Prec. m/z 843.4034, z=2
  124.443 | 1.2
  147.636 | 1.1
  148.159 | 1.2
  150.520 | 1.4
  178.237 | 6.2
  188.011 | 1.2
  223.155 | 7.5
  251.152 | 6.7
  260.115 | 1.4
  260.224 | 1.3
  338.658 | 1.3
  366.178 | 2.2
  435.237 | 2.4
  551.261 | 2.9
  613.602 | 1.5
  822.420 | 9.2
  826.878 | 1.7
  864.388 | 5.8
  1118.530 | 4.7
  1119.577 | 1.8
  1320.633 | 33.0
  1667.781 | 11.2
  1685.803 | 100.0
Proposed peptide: HIDGQPTDSGSRPYR
Reliability: highly likely
Precursor mass error: +0.3 ppm
Matched intensity: 84%
Cleavages seen: 5 of 14
Observed mass: 1684.792 Da
Stretches of unproven order: H1-I2, G4-Q5, P6-D8, S9-R12, P13-R15
Identified fragments: y3 435.237 | y7 822.420 | y12 1320.633 | b2 251.152 | b3 366.178 | b5 551.261 | b8 864.388 | y10-NH3 1118.530 | a2 223.155 | precursor 1685.803

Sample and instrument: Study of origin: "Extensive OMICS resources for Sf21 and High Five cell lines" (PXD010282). Organisms in this study: Spodoptera frugiperda and Trichoplusia ni. Sample conditions: strain: High Five; material: cells; extract: tryptic peptides, high pH reversed-phase prefractionated; method: MaxQuant Andromeda peak list, HCD FTMS. Proteins were digested with trypsin. Fragment m/z values are singly charged equivalents where a charge could be assigned, and as recorded otherwise.